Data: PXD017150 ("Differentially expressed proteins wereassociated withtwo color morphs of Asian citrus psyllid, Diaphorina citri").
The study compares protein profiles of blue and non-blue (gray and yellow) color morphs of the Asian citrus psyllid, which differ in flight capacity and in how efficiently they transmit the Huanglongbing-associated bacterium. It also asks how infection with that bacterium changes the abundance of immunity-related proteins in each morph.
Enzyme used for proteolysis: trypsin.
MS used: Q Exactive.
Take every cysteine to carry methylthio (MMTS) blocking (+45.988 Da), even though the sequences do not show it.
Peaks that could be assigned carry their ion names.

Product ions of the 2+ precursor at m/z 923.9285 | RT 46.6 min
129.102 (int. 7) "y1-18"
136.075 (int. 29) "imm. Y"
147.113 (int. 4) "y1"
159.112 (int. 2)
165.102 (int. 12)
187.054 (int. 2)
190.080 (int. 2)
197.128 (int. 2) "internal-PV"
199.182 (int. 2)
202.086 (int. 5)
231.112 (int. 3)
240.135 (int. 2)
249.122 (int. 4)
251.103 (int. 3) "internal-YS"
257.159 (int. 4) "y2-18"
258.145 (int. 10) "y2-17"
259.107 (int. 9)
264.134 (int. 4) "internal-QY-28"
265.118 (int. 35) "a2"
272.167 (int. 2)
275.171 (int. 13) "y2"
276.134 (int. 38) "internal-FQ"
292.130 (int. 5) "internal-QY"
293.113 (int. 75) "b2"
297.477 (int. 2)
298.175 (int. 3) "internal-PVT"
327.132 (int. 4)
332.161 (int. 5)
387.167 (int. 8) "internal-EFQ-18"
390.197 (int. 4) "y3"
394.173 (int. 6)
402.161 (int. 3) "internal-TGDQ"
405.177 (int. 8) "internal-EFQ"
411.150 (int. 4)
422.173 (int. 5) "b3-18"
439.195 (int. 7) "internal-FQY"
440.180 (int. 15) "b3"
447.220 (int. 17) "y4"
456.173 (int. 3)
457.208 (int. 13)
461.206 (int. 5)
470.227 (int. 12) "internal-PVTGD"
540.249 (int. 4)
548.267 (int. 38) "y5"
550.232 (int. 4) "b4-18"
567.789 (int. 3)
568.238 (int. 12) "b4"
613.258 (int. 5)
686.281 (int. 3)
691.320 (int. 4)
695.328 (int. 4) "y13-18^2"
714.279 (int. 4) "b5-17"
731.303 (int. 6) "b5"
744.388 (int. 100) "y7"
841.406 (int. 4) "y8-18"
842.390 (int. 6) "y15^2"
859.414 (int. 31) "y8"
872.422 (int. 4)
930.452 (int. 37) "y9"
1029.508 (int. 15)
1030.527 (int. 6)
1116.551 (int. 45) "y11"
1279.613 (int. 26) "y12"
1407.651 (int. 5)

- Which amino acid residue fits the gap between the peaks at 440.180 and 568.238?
  That is a gap of 128.058, so it matches glutamine (Q) (residue mass 128.059).

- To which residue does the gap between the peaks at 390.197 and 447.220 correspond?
  For a gap of 57.023, the match is glycine (G), with residue mass 57.021.

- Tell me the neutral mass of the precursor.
  Mass (neutral) 1845.842 Da, computed as (m/z − 1.00728) × 2.

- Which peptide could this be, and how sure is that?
  YEFQYSVADPVTGDQK 0.99

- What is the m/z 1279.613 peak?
  mz=1279.613; ion=y12; description=the last 12 residues (YSVADPVTGDQK), charge 1+

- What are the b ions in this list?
  b2, b3, b4 and b5.

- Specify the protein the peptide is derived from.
  Cuticle protein 8-like (LOC103512186, A0A1S4EF94), residues 41 to 56; the same sequence is also encoded elsewhere (other genes: 1).